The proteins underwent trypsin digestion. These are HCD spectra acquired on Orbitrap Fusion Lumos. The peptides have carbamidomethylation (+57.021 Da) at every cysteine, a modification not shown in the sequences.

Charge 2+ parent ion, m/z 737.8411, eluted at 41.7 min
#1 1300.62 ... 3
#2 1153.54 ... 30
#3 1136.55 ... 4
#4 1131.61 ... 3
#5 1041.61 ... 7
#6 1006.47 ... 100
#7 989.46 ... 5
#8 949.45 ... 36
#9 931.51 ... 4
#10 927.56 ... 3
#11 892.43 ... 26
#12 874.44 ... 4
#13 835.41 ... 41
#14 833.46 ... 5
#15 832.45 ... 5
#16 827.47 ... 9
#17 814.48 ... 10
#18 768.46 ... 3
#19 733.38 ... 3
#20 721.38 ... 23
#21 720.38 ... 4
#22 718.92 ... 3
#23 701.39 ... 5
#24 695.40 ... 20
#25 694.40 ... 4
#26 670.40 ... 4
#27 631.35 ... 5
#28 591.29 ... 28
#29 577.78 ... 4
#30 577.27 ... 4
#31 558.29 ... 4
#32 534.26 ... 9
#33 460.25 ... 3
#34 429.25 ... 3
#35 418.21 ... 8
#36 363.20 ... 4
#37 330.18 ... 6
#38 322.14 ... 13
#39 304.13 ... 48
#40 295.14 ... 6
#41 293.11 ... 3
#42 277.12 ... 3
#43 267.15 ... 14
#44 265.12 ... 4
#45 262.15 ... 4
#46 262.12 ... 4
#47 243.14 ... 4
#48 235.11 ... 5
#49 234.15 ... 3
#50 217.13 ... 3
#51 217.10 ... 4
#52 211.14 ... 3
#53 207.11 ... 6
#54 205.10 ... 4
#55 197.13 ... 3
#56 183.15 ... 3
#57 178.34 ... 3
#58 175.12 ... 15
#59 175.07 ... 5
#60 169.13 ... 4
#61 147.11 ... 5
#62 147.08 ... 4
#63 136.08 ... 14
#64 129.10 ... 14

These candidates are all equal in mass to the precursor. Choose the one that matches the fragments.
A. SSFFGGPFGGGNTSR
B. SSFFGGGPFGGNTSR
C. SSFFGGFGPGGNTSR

(B)
Series b and y, matched ions: 13 for A, 15 for B and 13 for C.

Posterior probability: 99%
Fragment matches: 175.12 = y1, 262.15 = y2, 363.20 = y3, 534.26 = y5, 591.29 = y6, 835.41 = y8, 418.21 = y8^2, 892.43 = y9, 949.45 = y10, 1006.47 = y11, 1153.54 = y12, 577.27 = y12^2, 1300.62 = y13, 175.07 = b2, 322.14 = b3, 304.13 = b3-H2O, 147.08 = a2, 205.10 = FG internal, 207.11 = SF-CO internal, 217.10 = SF-H2O internal, 235.11 = SF internal, 262.12 = FGG internal, 267.15 = FF-CO internal, 295.14 = FF internal, 577.78 = y12^2 iso1